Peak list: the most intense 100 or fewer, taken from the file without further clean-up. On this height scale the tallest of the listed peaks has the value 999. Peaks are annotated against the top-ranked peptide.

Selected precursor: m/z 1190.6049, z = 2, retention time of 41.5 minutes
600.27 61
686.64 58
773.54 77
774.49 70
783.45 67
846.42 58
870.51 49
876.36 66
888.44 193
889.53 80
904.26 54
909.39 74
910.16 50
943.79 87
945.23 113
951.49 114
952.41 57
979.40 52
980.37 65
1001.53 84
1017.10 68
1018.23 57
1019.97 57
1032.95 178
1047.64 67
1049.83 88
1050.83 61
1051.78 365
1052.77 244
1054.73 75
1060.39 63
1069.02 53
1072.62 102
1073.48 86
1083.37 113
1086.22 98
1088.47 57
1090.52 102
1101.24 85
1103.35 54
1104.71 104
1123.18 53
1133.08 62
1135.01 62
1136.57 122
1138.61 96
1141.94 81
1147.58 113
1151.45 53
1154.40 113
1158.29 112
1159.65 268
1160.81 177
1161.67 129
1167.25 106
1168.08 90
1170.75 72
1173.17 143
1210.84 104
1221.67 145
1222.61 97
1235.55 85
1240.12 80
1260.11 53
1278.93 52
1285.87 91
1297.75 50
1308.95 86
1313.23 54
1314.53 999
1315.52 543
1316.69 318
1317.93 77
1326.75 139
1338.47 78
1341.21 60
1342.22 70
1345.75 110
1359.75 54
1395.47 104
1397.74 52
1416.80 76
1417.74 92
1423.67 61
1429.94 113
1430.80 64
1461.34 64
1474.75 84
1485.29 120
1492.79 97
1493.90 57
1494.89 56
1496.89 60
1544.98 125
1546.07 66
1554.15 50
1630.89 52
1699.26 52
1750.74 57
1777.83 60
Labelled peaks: 773.54 -> y7, 870.51 -> y8-H2O, 888.44 -> y8, 889.53 -> y8 isotope, 1001.53 -> y9, 1047.64 -> b9-H2O, 1051.78 -> y20 2+, 1072.62 -> y10, 1073.48 -> y10 isotope, 1104.71 -> b10-H2O, 1133.08 -> y21 2+, 1159.65 -> y11, 1160.81 -> y11 isotope, 1221.67 -> b11, 1222.61 -> b11 isotope, 1297.75 -> y13-H2O, 1416.80 -> y14, 1474.75 -> b14-H2O, 1492.79 -> b14, 1493.90 -> b14 isotope, 1544.98 -> y15, 1546.07 -> y15 isotope, 1777.83 -> b17
First choice: DYPAEFIQTGVSAIDGLN[+0.9840]TLVR 90%
PTMs: deamidation on N18 | Monoisotopic mass: 2379.1958 Da | Share of listed intensity explained: 25% | Backbone bonds with an ion: 10 of 21 | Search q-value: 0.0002 | Precursor neutral mass: 2379.195 Da

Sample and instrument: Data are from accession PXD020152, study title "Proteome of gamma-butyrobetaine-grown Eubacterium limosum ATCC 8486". Source organism: Eubacterium limosum. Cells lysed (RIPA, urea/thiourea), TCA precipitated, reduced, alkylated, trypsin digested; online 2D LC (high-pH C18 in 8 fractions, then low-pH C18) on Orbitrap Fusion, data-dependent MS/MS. Recorded for this sample: strain: ATCC 8486; genome: CP019962.1; material: cells; treatment: gamma-butyrobetaine as growth substrate; dose: 50 mM; medium: defined anaerobic low salt medium. Enzymatic digestion was performed using trypsin. The instrument was Orbitrap Fusion. The fragment scans are low resolution (about ±0.5 m/z).